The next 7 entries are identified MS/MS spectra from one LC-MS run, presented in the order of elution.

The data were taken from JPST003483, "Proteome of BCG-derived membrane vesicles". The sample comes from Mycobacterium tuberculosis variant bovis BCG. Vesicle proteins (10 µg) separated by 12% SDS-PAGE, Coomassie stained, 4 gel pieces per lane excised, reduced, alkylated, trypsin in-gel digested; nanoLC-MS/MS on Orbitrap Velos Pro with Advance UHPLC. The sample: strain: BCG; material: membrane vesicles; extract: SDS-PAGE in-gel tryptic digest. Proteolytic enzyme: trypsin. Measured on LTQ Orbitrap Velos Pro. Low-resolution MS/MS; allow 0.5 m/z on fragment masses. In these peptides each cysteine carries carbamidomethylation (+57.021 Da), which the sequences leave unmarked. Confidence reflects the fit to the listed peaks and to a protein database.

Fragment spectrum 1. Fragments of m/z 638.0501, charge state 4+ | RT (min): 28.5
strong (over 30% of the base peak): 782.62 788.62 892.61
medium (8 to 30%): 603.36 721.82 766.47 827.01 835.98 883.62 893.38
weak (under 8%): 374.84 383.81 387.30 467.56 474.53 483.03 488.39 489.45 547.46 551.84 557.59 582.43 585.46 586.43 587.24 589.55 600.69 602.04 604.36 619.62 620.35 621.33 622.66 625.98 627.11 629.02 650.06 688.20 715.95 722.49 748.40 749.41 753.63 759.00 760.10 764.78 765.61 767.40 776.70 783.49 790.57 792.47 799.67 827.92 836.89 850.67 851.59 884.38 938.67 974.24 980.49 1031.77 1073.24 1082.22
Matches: {"SVAETM(+15.99)GNYHPHGDASIYDTLVR": "almost certain, 99%"}
PTMs: oxidation on M6
Calculated mass: 2548.1653 Da
Bond coverage: 4 of 22
Labelled peaks:
ion	m/z
y5	603.36
y5 isotope	604.36
b20^3+ or y19^3+	721.82
y6	766.47
y6 isotope	767.40
y21^3+	788.62
b16-H2O^2+	827.01
b16^2+	835.98
b17-H2O^2+	883.62
b17^2+	892.61

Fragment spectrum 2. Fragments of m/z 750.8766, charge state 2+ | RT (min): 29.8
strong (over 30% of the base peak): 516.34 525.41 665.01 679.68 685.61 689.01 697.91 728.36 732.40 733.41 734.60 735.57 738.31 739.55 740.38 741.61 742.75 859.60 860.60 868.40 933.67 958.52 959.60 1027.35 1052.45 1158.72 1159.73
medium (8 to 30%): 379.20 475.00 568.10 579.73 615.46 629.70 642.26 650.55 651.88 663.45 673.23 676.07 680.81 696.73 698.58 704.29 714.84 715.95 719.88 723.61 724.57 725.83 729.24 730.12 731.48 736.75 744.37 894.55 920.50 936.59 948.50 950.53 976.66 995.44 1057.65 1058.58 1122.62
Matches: {"GDAVTVVDEVHGFR": "almost certain, 99%"}
PTMs: none
Calculated mass: 1499.7369 Da
Bond coverage: 10 of 13
Labelled peaks:
ion	m/z
y3	379.20
y4	516.34
b6-H2O	525.41
y5	615.46
y11^2+	629.70
b7	642.26
y12^2+	665.01
precursor-H2O^2+	741.61
y6	744.37
y7	859.60
y7 isotope	860.60
y8	958.52
y8 isotope	959.60
y9	1057.65
y9 isotope	1058.58
b11	1122.62
y10	1158.72

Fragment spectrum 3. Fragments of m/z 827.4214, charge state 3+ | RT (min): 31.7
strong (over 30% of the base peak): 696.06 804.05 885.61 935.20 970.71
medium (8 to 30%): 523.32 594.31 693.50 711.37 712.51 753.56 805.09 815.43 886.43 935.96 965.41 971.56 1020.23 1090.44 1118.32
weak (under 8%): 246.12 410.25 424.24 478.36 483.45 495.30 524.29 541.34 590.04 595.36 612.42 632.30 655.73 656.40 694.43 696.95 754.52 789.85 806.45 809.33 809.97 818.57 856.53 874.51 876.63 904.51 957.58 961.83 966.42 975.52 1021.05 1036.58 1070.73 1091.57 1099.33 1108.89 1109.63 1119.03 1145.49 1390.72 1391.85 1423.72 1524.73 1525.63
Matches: {"LGLGTVAVYTDPDAAAPHVAEADAR": "almost certain, 99%"}
PTMs: none
Calculated mass: 2479.2343 Da
Bond coverage: 13 of 24
Labelled peaks:
ion	m/z
y2	246.12
b5-H2O	424.24
b6-H2O	523.32
b6-H2O isotope	524.29
b6	541.34
y12^2+	590.04
b12^2+ or b7-H2O	594.31
b7	612.42
y6	632.30
b8-H2O	693.50
b8-H2O isotope	694.43
y14^2+	696.06
b8	711.37
y15^2+	753.56
y16^2+	804.05
b9-H2O	856.53
b9	874.51
y17^2+	885.61
y18^2+	935.20
b10-H2O	957.58
y9	965.41
y9 isotope	966.42
y19^2+	970.71
b10	975.52
y20^2+	1020.23
y10	1036.58
y21^2+	1070.73
b11 or y11-NH3	1090.44
b23^2+	1118.32
y14	1390.72
y14 isotope	1391.85

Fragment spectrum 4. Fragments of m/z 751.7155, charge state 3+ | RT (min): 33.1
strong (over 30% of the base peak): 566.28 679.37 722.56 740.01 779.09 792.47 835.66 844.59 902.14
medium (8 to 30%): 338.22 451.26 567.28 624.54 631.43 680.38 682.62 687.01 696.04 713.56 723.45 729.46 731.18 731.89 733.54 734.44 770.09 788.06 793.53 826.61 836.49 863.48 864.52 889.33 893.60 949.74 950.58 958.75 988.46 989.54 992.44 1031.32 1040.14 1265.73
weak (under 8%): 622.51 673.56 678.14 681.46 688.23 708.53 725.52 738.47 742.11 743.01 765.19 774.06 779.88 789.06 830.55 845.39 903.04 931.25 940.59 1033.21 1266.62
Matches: {"STLEKDNTVGTDEALLDIYR": "almost certain, 99%"}
PTMs: none
Calculated mass: 2252.1172 Da
Bond coverage: 12 of 19
Labelled peaks:
ion	m/z
y2	338.22
y3	451.26
y4	566.28
y4 isotope	567.28
y11-H2O^2+	624.54
b12^2+	631.43
y5	679.37
y5 isotope	680.38
b13-H2O^2+	687.01
b13^2+	696.04
b14-H2O^2+ or y19^3+	722.56
b14^2+	731.18
y13^2+	733.54
b15-H2O^2+	779.09
b15^2+	788.06
y6	792.47
y6 isotope	793.53
b16-H2O^2+	835.66
b16^2+	844.59
y7	863.48
y7 isotope	864.52
b8	889.33
b17^2+	902.14
b18^2+	958.75
b9	988.46
b9 isotope	989.54
y8	992.44
y18^2+	1033.21
b19^2+	1040.14
y11	1265.73
y11 isotope	1266.62

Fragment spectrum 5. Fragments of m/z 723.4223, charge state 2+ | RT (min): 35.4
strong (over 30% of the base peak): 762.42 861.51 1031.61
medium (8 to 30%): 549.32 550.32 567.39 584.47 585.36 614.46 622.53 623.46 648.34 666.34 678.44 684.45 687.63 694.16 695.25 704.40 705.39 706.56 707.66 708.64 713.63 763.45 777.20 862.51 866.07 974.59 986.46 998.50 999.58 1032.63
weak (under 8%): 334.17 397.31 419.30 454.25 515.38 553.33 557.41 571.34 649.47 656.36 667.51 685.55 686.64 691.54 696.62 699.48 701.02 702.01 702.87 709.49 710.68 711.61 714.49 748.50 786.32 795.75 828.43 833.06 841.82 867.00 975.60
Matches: {"LSTLGIVPVEVYR": "highly likely, 90%"}
PTMs: none
Calculated mass: 1444.8290 Da
Bond coverage: 4 of 12
Labelled peaks:
ion	m/z
b4-H2O	397.31
y3-H2O	419.30
b5-H2O	454.25
y4-NH3	549.32
a6	557.41
b6-H2O	567.39
b6	585.36
y5-NH3	648.34
y5-NH3 isotope	649.47
b7-H2O	666.34
b7-H2O isotope	667.51
b7	684.45
b7 isotope	685.55
y6	762.42
y7	861.51
y8	974.59
y8 isotope	975.60
y9	1031.61
y9 isotope	1032.63

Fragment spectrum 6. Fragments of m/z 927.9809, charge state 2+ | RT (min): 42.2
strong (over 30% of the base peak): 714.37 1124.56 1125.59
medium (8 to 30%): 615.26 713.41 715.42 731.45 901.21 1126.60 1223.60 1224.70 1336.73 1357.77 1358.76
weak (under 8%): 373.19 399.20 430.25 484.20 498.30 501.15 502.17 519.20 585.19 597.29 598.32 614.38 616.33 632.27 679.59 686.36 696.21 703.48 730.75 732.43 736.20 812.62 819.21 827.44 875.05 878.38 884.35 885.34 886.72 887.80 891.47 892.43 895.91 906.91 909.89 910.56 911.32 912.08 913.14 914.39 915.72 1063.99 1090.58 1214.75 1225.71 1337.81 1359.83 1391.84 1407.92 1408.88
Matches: {"EGNFALVPLSLYFAEGK": "highly likely, 90%"}
PTMs: none
Calculated mass: 1853.9564 Da
Bond coverage: 7 of 16
Labelled peaks:
ion	m/z
b4-H2O	430.25
b5-H2O	501.15
b5	519.20
b6-H2O	614.38
b6-NH3	615.26
b6-NH3 isotope	616.33
b6	632.27
b7-H2O	713.41
y6	714.37
y6 isotope	715.42
b7	731.45
b7 isotope	732.43
y7	827.44
y8	914.39
y10	1124.56
y10 isotope	1125.59
y11	1223.60
y11 isotope	1224.70
y12	1336.73
y12 isotope	1337.81
y13	1407.92

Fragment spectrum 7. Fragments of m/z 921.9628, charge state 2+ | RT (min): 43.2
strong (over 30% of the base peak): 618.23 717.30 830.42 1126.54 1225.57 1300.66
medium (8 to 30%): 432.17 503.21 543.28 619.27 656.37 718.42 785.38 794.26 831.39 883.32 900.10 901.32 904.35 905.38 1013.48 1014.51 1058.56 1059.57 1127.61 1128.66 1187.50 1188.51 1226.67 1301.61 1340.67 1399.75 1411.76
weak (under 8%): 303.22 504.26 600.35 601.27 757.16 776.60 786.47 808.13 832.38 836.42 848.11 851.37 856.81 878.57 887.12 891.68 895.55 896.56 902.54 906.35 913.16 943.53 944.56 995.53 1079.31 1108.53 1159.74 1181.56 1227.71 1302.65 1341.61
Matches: {"AGEWVLEDLLVDAEQR": "almost certain, 99%"}
PTMs: none
Calculated mass: 1841.9159 Da
Bond coverage: 11 of 15
Labelled peaks:
ion	m/z
y2	303.22
y3	432.17
y4	503.21
y4 isotope	504.26
b5	543.28
y5-H2O	600.35
y5-NH3	601.27
y5	618.23
y5 isotope	619.27
b6	656.37
y6	717.30
y6 isotope	718.42
b7	785.38
b7 isotope	786.47
y7	830.42
y7 isotope	831.39
precursor-H2O^2+	913.16
y8	943.53
b9-H2O	995.53
b9	1013.48
b9 isotope	1014.51
y9	1058.56
y9 isotope	1059.57
b10-H2O	1108.53
b10	1126.54
b10 isotope	1127.61
y10	1187.50
y10 isotope	1188.51
b11	1225.57
b11 isotope	1226.67
y11	1300.66
y11 isotope	1301.61
b12	1340.67
b12 isotope	1341.61
y12	1399.75
b13	1411.76